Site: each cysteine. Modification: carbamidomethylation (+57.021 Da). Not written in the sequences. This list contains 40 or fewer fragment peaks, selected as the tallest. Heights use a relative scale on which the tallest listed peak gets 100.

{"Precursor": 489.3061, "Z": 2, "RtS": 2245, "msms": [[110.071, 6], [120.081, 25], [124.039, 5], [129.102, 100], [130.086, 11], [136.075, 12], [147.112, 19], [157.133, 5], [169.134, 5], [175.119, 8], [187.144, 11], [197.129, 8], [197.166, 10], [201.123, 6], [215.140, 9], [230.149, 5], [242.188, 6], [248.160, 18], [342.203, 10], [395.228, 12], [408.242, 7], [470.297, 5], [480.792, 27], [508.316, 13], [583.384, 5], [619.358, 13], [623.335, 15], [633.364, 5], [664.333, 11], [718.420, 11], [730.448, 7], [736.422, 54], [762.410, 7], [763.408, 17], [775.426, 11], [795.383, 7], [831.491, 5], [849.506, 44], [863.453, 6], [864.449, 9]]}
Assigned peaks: y(1) 147.112; y(2) 248.160; y(3) 395.228; y(4) 508.316; y(5) 623.335; y(6) 736.422; y(7) 849.506; b(2) 242.188; b(4) 470.297; b(5) 583.384; b(6) 730.448; b(7) 831.491; y(1)-18 129.102; y(1)-17 130.086; y(2)-18 230.149; p-17^2 480.792; internal LID 342.203; imm. F 120.081
Possible identities:
1. KLIDIFTK	0.99
Modified residues: none; Formula: C47H80N10O12; Mass error: +2.0 ppm; Matched intensity: 67%; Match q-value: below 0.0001; Precursor neutral mass: 976.598 Da; Order taken from the database: none

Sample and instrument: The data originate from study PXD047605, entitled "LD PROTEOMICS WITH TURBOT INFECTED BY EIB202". This one is from Scophthalmus maximus. Recorded for this sample: material: liver lipid droplets; time: 48 hours post-injection; treatment: PBS injection (control). Digest: trypsin. Data were collected with HCD fragmentation on Q Exactive HF.